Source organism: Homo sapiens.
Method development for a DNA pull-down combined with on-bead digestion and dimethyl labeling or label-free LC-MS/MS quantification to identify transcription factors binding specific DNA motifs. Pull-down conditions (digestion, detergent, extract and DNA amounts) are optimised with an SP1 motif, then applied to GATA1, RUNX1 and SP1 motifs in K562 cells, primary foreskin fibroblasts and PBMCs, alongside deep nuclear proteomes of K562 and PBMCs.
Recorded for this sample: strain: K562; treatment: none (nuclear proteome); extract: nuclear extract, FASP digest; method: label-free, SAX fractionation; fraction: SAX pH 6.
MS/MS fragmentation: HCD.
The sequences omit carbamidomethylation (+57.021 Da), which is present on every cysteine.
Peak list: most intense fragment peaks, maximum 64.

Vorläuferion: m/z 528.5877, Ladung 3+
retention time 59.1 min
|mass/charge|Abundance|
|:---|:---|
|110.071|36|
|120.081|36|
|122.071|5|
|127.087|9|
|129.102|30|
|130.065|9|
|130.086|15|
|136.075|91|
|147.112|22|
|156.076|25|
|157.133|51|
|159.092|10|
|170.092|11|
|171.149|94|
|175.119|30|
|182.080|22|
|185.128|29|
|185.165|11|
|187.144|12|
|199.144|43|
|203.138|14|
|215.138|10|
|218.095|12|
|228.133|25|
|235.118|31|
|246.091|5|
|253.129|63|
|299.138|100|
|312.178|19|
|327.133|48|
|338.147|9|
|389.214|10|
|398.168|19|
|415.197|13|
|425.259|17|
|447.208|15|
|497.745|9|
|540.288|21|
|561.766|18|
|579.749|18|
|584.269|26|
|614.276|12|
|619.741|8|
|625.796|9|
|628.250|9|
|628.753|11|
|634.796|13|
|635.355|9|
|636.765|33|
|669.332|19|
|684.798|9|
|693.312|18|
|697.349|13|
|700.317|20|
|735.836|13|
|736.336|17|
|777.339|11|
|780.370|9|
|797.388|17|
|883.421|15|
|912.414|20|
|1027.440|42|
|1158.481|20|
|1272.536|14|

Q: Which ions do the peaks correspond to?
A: y1 +R at 175.119, y2 +H at 312.178, y3 +L at 425.259, y4 +D at 540.288, y5 +E at 669.332, y6 +Q at 797.388, y7 +D at 912.414, y8 +D at 1027.440, y9 +M at 1158.481, y9^2 at 579.749, y10^2 +N at 636.765, y11^2 +I at 693.312, b2 +VV at 199.144, y10-NH3^2 at 628.250, y11-NH3^2 at 684.798, a2 at 171.149, imm H at 110.071, y10-NH3^2 isotope at 628.753

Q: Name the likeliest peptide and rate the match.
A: VVINMDDQEDLHR (0.99)